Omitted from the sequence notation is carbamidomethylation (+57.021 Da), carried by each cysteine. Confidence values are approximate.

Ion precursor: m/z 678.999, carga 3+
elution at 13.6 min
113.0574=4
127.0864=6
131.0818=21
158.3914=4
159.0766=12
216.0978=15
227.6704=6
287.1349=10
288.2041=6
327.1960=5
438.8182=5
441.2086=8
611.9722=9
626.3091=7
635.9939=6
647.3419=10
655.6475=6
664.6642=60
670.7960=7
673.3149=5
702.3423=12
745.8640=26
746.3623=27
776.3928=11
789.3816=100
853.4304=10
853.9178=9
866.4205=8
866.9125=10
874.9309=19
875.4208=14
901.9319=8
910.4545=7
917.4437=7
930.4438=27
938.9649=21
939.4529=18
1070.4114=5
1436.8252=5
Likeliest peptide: SAGAK(carb)SSGGREDLESSGLQR
Chance of being right: 40%
Lower-ranked matches: none of these [60%]
Precursor neutral mass: 2033.975 Da
Peak annotations: a2 = 131.0818, b2 = 159.0766, b3 = 216.0978, b4 = 287.1349, b5-NH3 = 441.2086, y18^3 = 626.3091, y6 = 647.3419, p-NH3^3 = 673.3149, y13^2 = 702.3423, y14^2 = 745.8640, y14^2 iso1 = 746.3623, y7 = 776.3928, y15^2 = 789.3816, y16-NH3^2 = 866.4205, b18^2 = 866.9125, y16^2 = 874.9309, y17-NH3^2 = 901.9319, y17^2 = 910.4545, y18-NH3^2 = 930.4438, y18^2 = 938.9649

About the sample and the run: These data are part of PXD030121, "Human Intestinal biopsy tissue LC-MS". Sample organism: Homo sapiens. Sample details: material: colon biopsy tissue; clinical group: severe ulcerative colitis; treatment: none (no infliximab history). Proteolysis was carried out with trypsin. Peptides were fragmented with HCD and the spectra were recorded on Orbitrap Exploris 480.